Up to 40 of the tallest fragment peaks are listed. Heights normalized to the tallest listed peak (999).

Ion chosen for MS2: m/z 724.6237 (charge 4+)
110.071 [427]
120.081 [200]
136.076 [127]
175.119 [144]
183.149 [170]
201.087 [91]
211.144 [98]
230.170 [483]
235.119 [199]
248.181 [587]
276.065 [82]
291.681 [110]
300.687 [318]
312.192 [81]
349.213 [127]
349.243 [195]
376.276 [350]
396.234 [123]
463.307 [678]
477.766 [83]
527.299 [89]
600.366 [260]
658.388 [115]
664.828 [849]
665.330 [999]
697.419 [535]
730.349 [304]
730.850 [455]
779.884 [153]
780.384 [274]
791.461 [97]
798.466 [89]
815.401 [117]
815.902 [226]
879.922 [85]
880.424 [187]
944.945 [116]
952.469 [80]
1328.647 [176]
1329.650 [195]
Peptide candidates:
1. (tmt)-RYIEYVC(cam)DMVAEEPITPHSK(tmt) - 0.99
Modifications: a TMT 6/10/11-plex tag on the N-terminus, carbamidomethylation on C7 and a TMT 6/10/11-plex tag on K20
Molecular formula: C123[13C]8H205N29[15N]2O38S2
Precursor mass error: -1.9 ppm
Bond coverage: 13 of 19
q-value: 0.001
Source protein: Cyclin-G-associated kinase (Gak, Q99KY4)
Marked peaks: 665.33 -> b8(2+) M+1; 664.83 -> b8(2+); 463.31 -> y2; 697.42 -> y4; 230.17 -> cleaved tag; 730.85 -> b9(2+) M+1; 110.07 -> H immonium; 376.28 -> y1; 300.69 -> y3(2+); 730.35 -> b9(2+); 780.38 -> b10(2+) M+1; 600.37 -> y3; 815.90 -> b11(2+) M+1; 235.12 -> internal-PH; 1329.65 -> b8 M+1; 1328.65 -> b8; 183.15 -> internal-PI-CO; 779.88 -> b10(2+); 136.08 -> Y immonium; 349.21 -> y4(2+); 396.23 -> b4(2+); 815.40 -> b11(2+); 291.68 -> y3-H2O(2+); 211.14 -> internal-PI; 791.46 -> b4; 201.09 -> internal-AE; 798.47 -> y5; 527.30 -> b6(2+); 879.92 -> b12(2+); 477.77 -> b5(2+); 276.07 -> internal-C(cam)D; 312.19 -> internal-PIT

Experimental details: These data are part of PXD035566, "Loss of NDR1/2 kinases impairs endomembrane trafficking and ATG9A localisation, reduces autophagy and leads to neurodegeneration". Source organism: Mus musculus. Sample conditions: strain: C57BL/6J background; material: hippocampus; time: postnatal day 20; extract: total proteome (phospho-enrichment flow-through), high-pH reversed-phase fraction; tmt mix: 5 control and 5 Ndr1/2 double knockout hippocampi; fraction: high-pH fraction 4. The digesting enzyme was trypsin. The mass spectrometer used was Orbitrap Eclipse, with HCD as the fragmentation method.